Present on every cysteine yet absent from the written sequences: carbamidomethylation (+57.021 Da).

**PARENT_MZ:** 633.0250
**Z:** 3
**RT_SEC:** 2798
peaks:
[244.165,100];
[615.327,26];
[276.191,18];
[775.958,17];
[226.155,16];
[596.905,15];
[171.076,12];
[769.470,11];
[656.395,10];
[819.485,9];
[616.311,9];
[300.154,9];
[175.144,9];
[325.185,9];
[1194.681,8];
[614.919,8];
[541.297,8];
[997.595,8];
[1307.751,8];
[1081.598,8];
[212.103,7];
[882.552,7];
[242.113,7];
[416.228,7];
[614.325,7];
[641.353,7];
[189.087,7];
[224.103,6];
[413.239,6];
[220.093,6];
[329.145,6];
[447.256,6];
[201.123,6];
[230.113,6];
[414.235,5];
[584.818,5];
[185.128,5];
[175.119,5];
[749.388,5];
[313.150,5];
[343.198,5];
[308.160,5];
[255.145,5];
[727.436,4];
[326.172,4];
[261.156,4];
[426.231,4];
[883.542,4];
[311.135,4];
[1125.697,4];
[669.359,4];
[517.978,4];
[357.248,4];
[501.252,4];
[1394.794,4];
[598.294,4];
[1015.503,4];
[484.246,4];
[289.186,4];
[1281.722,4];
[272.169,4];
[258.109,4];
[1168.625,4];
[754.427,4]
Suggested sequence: ASTSPTNLKDILADLIPK
Conf.: 99%
Alternatives: -
Mods: none | Monoisotopic mass: 1896.0568 Da | Error: -1.9 ppm | Share of listed intensity explained: 44% | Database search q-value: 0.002 | Specificity: one end was not made by the enzyme | Residues whose order the peaks leave open: A1-T3, T6-L8, A13-L15, P17-K18
Fragment assignments: 244.165 -> y2, 357.248 -> y3, 656.395 -> y6, 769.470 -> y7, 882.552 -> y8, 997.595 -> y9, 1125.697 -> y10, 727.436 -> y13^2, 775.958 -> y14^2, 819.485 -> y15^2, 1015.503 -> b10, 226.155 -> y2-18, 242.113 -> b3-18, 329.145 -> b4-18, 300.154 -> int. LAD, 313.150 -> int. PTN, 413.239 -> int. DILA, 426.231 -> int. PTNL, 669.359 -> int. PTNLKD

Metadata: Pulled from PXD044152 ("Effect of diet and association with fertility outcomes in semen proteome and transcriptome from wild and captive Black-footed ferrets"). The sample under study is from Mustela nigripes. Conditions of this sample: material: semen (pooled by diet group); method: C18 nanoLC 60 min, Orbitrap Exploris 480, data-dependent acquisition. Enzymatic digestion was performed using trypsin.